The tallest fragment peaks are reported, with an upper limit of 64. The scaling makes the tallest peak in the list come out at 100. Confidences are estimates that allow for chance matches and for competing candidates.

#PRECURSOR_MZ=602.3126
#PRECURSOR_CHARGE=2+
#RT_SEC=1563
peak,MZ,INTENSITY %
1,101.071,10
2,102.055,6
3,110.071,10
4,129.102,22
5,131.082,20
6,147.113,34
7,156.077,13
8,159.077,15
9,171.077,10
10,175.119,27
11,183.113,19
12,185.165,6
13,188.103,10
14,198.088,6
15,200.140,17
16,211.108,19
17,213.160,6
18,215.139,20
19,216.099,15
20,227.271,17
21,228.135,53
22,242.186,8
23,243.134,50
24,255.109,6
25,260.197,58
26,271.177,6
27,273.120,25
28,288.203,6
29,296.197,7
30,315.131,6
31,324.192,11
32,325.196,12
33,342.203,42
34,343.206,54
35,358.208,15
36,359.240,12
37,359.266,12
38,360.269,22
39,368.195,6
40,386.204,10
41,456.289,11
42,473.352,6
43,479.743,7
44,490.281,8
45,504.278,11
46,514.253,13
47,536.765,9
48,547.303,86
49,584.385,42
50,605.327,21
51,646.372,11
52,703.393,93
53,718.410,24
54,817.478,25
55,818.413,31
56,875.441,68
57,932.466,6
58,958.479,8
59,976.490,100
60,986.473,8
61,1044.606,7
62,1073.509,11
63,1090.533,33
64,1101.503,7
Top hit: INTGDGVGMAIR
Probability: 50%
Other candidates: INTGDGVGMALR (prob. 50%)
Mass alone cannot separate the I and L versions.
Neutral mass: 1202.611 Da
Fragment annotation (top candidate): 131.082 -> TG-CO internal | 159.077 -> TG internal | 175.119 -> y1 | 188.103 -> NT-CO internal | 198.088 -> NT-H2O internal | 200.140 -> a2 | 211.108 -> b2-NH3 | 216.099 -> NT internal | 228.135 -> b2 | 255.109 -> NTG-H2O internal | 271.177 -> y2-NH3 | 273.120 -> NTG internal | 288.203 -> y2 | 358.208 -> a4 | 359.240 -> y3 | 368.195 -> b4-H2O | 386.204 -> b4 | 479.743 -> y10-H2O(2+) | 490.281 -> y4 | 536.765 -> y11-H2O(2+) | 547.303 -> y5 | 646.372 -> y6 | 703.393 -> y7 | 818.413 -> y8 | 875.441 -> y9 | 958.479 -> y10-H2O | 976.490 -> y10 | 1073.509 -> y11-NH3 | 1090.533 -> y11

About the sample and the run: The peptides come from proteins digested with trypsin. Note that fragmentation was by HCD.